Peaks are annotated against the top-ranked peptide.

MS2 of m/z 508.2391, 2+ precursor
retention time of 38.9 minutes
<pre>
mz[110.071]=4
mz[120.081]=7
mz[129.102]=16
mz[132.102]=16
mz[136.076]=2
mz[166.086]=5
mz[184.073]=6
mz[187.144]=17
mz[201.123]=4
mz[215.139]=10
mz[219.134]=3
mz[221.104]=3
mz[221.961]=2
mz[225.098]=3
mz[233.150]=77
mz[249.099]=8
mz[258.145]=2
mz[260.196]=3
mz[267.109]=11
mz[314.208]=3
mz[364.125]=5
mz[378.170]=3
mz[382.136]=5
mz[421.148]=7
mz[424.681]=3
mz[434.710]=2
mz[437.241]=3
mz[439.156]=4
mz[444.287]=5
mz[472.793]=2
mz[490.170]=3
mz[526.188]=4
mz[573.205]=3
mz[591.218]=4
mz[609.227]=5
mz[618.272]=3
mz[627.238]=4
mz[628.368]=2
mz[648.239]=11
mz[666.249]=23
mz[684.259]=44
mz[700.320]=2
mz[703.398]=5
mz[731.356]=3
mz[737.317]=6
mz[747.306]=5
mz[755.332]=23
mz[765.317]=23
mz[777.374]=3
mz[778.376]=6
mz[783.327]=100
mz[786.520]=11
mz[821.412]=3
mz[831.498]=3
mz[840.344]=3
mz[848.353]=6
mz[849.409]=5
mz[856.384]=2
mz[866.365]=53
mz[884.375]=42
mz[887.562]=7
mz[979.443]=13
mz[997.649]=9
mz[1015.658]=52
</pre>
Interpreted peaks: 132.10 = y1 +I, 233.15 = y2 +T, 267.11 = b2 +EH, 382.14 = b3 +D, 439.16 = b4 +G, 526.19 = b5 +S, 627.24 = b6 +T, 684.26 = b7 +G, 783.33 = b8 +V, 884.38 = b9 +T, 215.14 = y2-H2O, 314.21 = y3-H2O, 731.36 = y8-H2O, 434.71 = y9-H2O^2+, 249.10 = b2-H2O, 364.13 = b3-H2O, 421.15 = b4-H2O, 609.23 = b6-H2O, 666.25 = b7-H2O, 765.32 = b8-H2O, 866.37 = b9-H2O, 755.33 = a8, 856.38 = a9, 201.12 = internal-VT, 258.15 = internal-TGV, 110.07 = imm. H
Ranked matches: {"EHDGSTGVTI": "high, 99%"}
Formula: C41H66N12O18 | Precursor error: +1.8 ppm | Intensity explained: 66% | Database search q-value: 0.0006 | Protein: Zinc finger Y-chromosomal protein (ZFY, P08048) | Protein positions: 219-228 | Protein's organism: Homo sapiens | Precursor neutral mass: 1014.464 Da | Residues whose order the peaks leave open: E1-H2

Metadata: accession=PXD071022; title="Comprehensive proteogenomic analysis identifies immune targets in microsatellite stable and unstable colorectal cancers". In terms of species, the sample is from Homo sapiens. Recorded for this sample: material: primary tumor tissue (colon); clinical group: colorectal adenocarcinoma; extract: HLA class I peptides (W6/32 immunoprecipitation). The peptides under study were measured in the absence of a protease digestion step. The experiment used Orbitrap Ascend as its mass spectrometer.